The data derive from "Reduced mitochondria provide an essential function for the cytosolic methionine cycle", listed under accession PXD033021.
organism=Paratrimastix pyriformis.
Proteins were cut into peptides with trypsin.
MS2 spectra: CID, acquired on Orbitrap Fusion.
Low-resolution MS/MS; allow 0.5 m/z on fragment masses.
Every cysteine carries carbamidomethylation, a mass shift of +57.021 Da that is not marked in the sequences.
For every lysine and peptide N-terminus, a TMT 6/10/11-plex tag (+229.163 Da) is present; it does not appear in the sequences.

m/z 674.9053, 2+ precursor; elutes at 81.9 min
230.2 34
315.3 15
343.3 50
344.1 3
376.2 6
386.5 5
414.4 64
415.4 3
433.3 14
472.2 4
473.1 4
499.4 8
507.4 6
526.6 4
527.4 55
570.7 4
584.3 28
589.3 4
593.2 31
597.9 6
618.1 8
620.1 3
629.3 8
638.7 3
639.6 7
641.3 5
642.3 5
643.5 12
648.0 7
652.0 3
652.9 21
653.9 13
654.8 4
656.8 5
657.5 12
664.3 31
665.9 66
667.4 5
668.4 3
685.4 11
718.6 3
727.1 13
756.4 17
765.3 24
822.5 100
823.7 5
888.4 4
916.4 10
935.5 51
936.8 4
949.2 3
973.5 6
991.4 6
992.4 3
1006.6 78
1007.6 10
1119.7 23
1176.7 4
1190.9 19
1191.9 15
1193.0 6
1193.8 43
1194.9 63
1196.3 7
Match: LALGTACGK
Estimated probability: 99%
Next best: none in contention
Calculated monoisotopic mass: 1347.7950 Da | Matched intensity: 64% | Protein match: 60S ribosomal protein L30 (PAPYR_9459, A0ABQ8UCE6) | Residues: 81-89 | Taxon: Paratrimastix pyriformis | Precursor neutral mass: 1347.796 Da | Specificity: one end was not made by the enzyme | Residues whose order the peaks leave open: none
Annotation:
230.2 34 unknown
315.3 15 a1
343.3 50 b1
344.1 3 unknown
376.2 6 y1
386.5 5 a2
414.4 64 b2
415.4 3 b2 M+1
433.3 14 y2
472.2 4 unknown
473.1 4 unknown
499.4 8 a3
507.4 6 unknown
526.6 4 unknown
527.4 55 b3
570.7 4 unknown
584.3 28 b4
589.3 4 unknown
593.2 31 y3
597.9 6 unknown
618.1 8 unknown
620.1 3 unknown
629.3 8 unknown
638.7 3 unknown
639.6 7 unknown
641.3 5 unknown
642.3 5 unknown
643.5 12 unknown
648.0 7 unknown
652.0 3 unknown
652.9 21 unknown
653.9 13 unknown
654.8 4 unknown
656.8 5 unknown
657.5 12 a5
664.3 31 y4
665.9 66 p-H2O 2+
667.4 5 b5-H2O
668.4 3 unknown
685.4 11 b5
718.6 3 unknown
727.1 13 unknown
756.4 17 b6
765.3 24 y5
822.5 100 y6
823.7 5 unknown
888.4 4 unknown
916.4 10 b7
935.5 51 y7
936.8 4 unknown
949.2 3 unknown
973.5 6 b8
991.4 6 unknown
992.4 3 unknown
1006.6 78 y8
1007.6 10 y8 M+1
1119.7 23 unknown
1176.7 4 unknown
1190.9 19 unknown
1191.9 15 unknown
1193.0 6 unknown
1193.8 43 unknown
1194.9 63 unknown
1196.3 7 unknown